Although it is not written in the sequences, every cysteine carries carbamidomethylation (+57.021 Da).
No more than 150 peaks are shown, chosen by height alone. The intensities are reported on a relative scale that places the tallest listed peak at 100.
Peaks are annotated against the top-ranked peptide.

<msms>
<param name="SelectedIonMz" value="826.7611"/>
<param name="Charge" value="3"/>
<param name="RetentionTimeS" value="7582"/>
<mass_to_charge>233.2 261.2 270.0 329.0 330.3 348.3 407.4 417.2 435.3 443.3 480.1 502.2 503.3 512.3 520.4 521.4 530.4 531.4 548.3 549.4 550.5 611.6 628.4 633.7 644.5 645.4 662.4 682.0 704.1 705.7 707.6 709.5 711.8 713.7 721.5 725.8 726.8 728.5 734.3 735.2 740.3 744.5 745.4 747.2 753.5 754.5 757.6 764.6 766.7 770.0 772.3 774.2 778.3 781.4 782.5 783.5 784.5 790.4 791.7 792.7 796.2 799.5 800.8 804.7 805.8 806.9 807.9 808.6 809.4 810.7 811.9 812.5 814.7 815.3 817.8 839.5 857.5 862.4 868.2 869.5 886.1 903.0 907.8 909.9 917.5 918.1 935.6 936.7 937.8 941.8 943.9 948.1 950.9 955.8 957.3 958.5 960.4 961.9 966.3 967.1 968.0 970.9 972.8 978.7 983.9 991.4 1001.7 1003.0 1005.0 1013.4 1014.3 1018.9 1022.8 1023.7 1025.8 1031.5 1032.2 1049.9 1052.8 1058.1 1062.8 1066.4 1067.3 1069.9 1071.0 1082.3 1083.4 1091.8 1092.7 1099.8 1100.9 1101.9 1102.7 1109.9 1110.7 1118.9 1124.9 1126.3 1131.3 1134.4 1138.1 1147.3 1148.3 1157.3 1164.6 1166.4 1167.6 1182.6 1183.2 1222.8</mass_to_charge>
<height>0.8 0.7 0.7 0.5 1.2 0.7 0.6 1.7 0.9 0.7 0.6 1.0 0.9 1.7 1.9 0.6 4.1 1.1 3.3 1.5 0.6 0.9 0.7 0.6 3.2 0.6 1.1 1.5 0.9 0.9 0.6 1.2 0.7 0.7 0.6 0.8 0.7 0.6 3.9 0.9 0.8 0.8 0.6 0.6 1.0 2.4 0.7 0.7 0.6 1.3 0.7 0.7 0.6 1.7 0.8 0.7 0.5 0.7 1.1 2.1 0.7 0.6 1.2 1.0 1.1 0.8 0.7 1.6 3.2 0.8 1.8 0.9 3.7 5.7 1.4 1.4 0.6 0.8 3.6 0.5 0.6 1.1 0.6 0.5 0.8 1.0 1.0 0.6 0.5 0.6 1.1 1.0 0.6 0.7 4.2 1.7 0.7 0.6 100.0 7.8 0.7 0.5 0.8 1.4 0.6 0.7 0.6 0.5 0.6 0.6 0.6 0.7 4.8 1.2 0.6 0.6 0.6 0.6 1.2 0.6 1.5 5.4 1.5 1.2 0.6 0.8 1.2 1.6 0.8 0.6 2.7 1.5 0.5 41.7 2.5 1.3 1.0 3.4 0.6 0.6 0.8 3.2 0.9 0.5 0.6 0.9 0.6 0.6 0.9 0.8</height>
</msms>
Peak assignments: 530.4 b5-H2O, 531.4 b5-H2O+i, 548.3 b5, 549.4 b5+i, 644.5 y18³⁺, 754.5 y13²⁺, 868.2 y16²⁺, 966.3 y18²⁺, 1022.8 y19²⁺, 1066.4 y20²⁺, 1109.9 y21²⁺ or b21²⁺
Match: FLSSLPVGGIGLDFVH[Oxidation]DNGYNLK (20%); else FLSSLPVGGLGLDFVH[Oxidation]DNGYNLK (20%)
These differ only by I and L, which have the same mass.

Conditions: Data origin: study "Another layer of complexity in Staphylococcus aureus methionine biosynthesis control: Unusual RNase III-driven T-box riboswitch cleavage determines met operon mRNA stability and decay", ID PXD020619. Sample organism: Staphylococcus aureus subsp. aureus str. Newman. Experimental condition: strain: Newman; material: cells; medium: chemically defined medium without methionine; treatment: methionine addition after methionine deprivation; dose: 10 mM methionine; time: 60 min after methionine addition; method: Orbitrap Elite, label-free. Enzymatic digestion was performed using trypsin. The fragments were produced by CID. MS2 resolution: low (0.5 m/z tolerance).